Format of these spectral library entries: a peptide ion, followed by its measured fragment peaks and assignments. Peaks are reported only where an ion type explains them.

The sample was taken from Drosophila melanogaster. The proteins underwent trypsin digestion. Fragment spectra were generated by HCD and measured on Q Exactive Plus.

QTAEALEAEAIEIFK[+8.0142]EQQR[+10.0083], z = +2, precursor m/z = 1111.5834
BEGIN PEAKS
185.13   10.6 "y1"
201.09   4.3 "AE internal"
230.11   6.7 "b2"
313.19   4.4 "y2"
430.19   4.8 "b4"
441.25   10.7 "y3"
483.22   4.8 "b5-H2O"
484.20   13.1 "b5-NH3"
501.23   5.6 "b5"
570.29   10.9 "y4"
596.31   5.5 "b6-H2O"
597.29   7.5 "b6-NH3"
614.31   4.6 "b6"
706.40   15.2 "y5"
725.35   4.6 "b7-H2O"
726.33   5.5 "b7-NH3"
743.35   10.7 "b7"
797.37   4.3 "b8-NH3"
814.40   4.8 "b8"
853.46   25.6 "y6"
896.98   6.4 "y15++"
925.43   4.7 "b9-H2O"
943.43   6.6 "b9"
961.50   6.4 "y16++"
966.55   10.6 "y7"
996.47   4.7 "b10-H2O"
997.02   7.4 "y17++"
1014.48   10.2 "b10"
1047.54   4.6 "y18++"
1095.59   29.9 "y8"
1102.57   55.8 "prec-H2O++"
1103.07   100.0 "prec-NH3++"
1127.57   4.4 "b11"
1208.68   16.1 "y9"
1279.72   24.5 "y10"
1369.67   5.1 "b13"
1408.76   18.7 "y11"
1479.80   26.1 "y12"
1608.84   20.8 "y13"
1721.92   15.0 "y14"
1792.97   10.8 "y15"
END PEAKS
Confidence in the match: high, 99%